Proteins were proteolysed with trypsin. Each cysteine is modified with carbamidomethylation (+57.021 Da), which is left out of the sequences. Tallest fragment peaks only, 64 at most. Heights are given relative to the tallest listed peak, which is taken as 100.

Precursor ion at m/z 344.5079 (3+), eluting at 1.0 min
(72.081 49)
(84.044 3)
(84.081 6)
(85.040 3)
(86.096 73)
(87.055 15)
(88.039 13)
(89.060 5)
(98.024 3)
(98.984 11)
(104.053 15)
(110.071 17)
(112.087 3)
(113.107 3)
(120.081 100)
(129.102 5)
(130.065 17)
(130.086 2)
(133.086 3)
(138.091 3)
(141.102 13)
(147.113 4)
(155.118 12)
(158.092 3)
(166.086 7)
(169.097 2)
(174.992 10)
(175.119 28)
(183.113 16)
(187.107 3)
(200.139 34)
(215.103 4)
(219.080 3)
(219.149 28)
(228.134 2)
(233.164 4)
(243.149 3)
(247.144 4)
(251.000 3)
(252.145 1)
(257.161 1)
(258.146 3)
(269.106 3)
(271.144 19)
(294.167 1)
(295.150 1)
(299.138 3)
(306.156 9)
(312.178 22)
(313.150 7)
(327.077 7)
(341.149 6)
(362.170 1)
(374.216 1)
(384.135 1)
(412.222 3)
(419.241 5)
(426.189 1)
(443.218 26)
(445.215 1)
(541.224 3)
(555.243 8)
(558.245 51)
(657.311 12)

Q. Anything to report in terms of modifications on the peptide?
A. Negative.

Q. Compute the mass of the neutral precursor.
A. Result 1030.502 Da; calc: (m/z − 1.00728) × 3.

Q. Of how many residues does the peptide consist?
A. Its length is 8 residues.

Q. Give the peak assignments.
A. 175.119 = y1, 312.178 = y2, 443.218 = y3, 558.245 = y4, 657.311 = y5, 228.134 = b2, 158.092 = y1-NH3, 294.167 = y2-H2O, 295.150 = y2-NH3, 426.189 = y3-NH3, 541.224 = y4-NH3, 87.055 = a1, 200.139 = a2, 187.107 = internal VD-CO, 215.103 = internal VD, 219.149 = internal FV-CO, 247.144 = internal FV, 269.106 = internal MH, 362.170 = internal FVD, 384.135 = internal DMH, 72.081 = imm(V), 86.096 = imm(L/I), 88.039 = imm(D), 104.053 = imm(M), 110.071 = imm(H), 112.087 = imm(R-NH3), 120.081 = imm(F)

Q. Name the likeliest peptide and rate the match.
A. NLFVDMHR (99%)

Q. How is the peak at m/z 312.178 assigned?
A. Peak m/z 312.178 -> y2: the last 2 residues (HR), charge 1+.

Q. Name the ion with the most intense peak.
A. The peak at m/z 120.081 belongs to imm(F), i.e. the immonium ion of phenylalanine.